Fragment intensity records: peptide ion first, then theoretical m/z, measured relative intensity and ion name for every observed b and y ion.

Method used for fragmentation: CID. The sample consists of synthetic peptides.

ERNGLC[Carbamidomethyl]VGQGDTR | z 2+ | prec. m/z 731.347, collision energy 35
```
mz 276.17 intensity 73 [y_2]
mz 286.15 intensity 3 [b_2]
mz 317.15 intensity 1 [y_6²⁺]
mz 391.19 intensity 1 [y_3]
mz 400.19 intensity 1 [b_3]
mz 415.20 intensity 1 [b_7²⁺]
mz 443.71 intensity 1 [b_8²⁺]
mz 448.22 intensity 2 [y_4]
mz 457.22 intensity 1 [b_4]
mz 503.24 intensity 1 [y_9²⁺]
mz 507.74 intensity 2 [b_9²⁺]
mz 531.75 intensity 1 [y_10²⁺]
mz 536.25 intensity 3 [b_10²⁺]
mz 570.30 intensity 2 [b_5]
mz 576.27 intensity 3 [y_5]
mz 593.77 intensity 1 [b_11²⁺]
mz 633.30 intensity 8 [y_6]
mz 644.29 intensity 3 [b_12²⁺]
mz 666.83 intensity 38 [y_12²⁺]
mz 829.40 intensity 2 [b_7]
mz 886.42 intensity 1 [b_8]
mz 892.39 intensity 4 [y_8]
mz 1005.48 intensity 4 [y_9]
mz 1014.48 intensity 1 [b_9]
mz 1062.50 intensity 3 [y_10]
mz 1071.50 intensity 1 [b_10]
mz 1176.54 intensity 4 [y_11]
mz 1186.53 intensity 100 [b_11]
mz 1287.57 intensity 2 [b_12]
```

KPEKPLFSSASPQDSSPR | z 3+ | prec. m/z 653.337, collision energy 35
```
mz 226.15 intensity 5 [b_2]
mz 242.15 intensity 1 [b_4²⁺]
mz 272.17 intensity 4 [y_2]
mz 281.14 intensity 1 [y_5²⁺]
mz 345.16 intensity 1 [y_6²⁺]
mz 347.22 intensity 1 [b_6²⁺]
mz 355.20 intensity 4 [b_3]
mz 359.20 intensity 4 [y_3]
mz 393.69 intensity 52 [y_7²⁺]
mz 420.75 intensity 6 [b_7²⁺]
mz 437.21 intensity 11 [y_8²⁺]
mz 446.24 intensity 26 [y_4]
mz 464.27 intensity 5 [b_8²⁺]
mz 472.73 intensity 1 [y_9²⁺]
mz 483.29 intensity 3 [b_4]
mz 507.78 intensity 7 [b_9²⁺]
mz 516.24 intensity 2 [y_10²⁺]
mz 543.30 intensity 27 [b_10²⁺]
mz 559.76 intensity 7 [y_11²⁺]
mz 561.26 intensity 19 [y_5]
mz 580.35 intensity 1 [b_5]
mz 586.82 intensity 30 [b_11²⁺]
mz 633.29 intensity 2 [y_12²⁺]
mz 635.35 intensity 16 [b_12²⁺]
mz 689.32 intensity 11 [y_6]
mz 693.43 intensity 4 [b_6]
mz 699.37 intensity 5 [b_13²⁺]
mz 738.36 intensity 3 [y_14²⁺]
mz 756.89 intensity 21 [b_14²⁺]
mz 786.37 intensity 100 [y_7]
mz 800.40 intensity 5 [b_15²⁺]
mz 802.41 intensity 3 [y_15²⁺]
mz 840.50 intensity 6 [b_7]
mz 843.92 intensity 4 [b_16²⁺]
mz 866.93 intensity 6 [y_16²⁺]
mz 873.41 intensity 50 [y_8]
mz 892.45 intensity 1 [b_17²⁺]
mz 915.46 intensity 38 [y_17²⁺]
mz 927.53 intensity 5 [b_8]
mz 944.44 intensity 14 [y_9]
mz 1014.56 intensity 4 [b_9]
mz 1031.48 intensity 8 [y_10]
mz 1085.60 intensity 7 [b_10]
mz 1118.51 intensity 6 [y_11]
mz 1172.63 intensity 14 [b_11]
mz 1265.58 intensity 1 [y_12]
mz 1269.68 intensity 1 [b_12]
mz 1475.71 intensity 1 [y_14]
```

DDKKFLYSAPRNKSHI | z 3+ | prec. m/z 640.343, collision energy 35
```
mz 178.60 intensity 1 [y_3²⁺]
mz 180.08 intensity 1 [b_3²⁺]
mz 231.06 intensity 1 [b_2]
mz 244.13 intensity 2 [b_4²⁺]
mz 269.16 intensity 4 [y_2]
mz 299.67 intensity 1 [y_5²⁺]
mz 317.66 intensity 1 [b_5²⁺]
mz 356.19 intensity 5 [y_3]
mz 359.16 intensity 4 [b_3]
mz 374.21 intensity 1 [b_6²⁺]
mz 426.25 intensity 4 [y_7²⁺]
mz 461.76 intensity 1 [y_8²⁺]
mz 484.29 intensity 1 [y_4]
mz 487.25 intensity 6 [b_4]
mz 499.25 intensity 2 [b_8²⁺]
mz 505.28 intensity 5 [y_9²⁺]
mz 534.77 intensity 3 [b_9²⁺]
mz 586.81 intensity 24 [y_10²⁺]
mz 598.33 intensity 5 [y_5]
mz 634.32 intensity 9 [b_5]
mz 643.35 intensity 1 [y_11²⁺]
mz 661.35 intensity 1 [b_11²⁺]
mz 716.89 intensity 100 [y_12²⁺]
mz 718.37 intensity 14 [b_12²⁺]
mz 747.40 intensity 4 [b_6]
mz 754.43 intensity 3 [y_6]
mz 780.94 intensity 95 [y_13²⁺]
mz 782.42 intensity 20 [b_13²⁺]
mz 844.98 intensity 4 [y_14²⁺]
mz 851.48 intensity 15 [y_7]
mz 894.46 intensity 5 [b_15²⁺]
mz 902.50 intensity 1 [y_15²⁺]
mz 910.47 intensity 2 [b_7]
mz 922.52 intensity 3 [y_8]
mz 997.50 intensity 1 [b_8]
mz 1009.55 intensity 3 [y_9]
mz 1068.54 intensity 2 [b_9]
mz 1165.59 intensity 3 [b_10]
mz 1172.62 intensity 1 [y_10]
mz 1285.70 intensity 1 [y_11]
mz 1321.69 intensity 1 [b_11]
mz 1432.77 intensity 1 [y_12]
```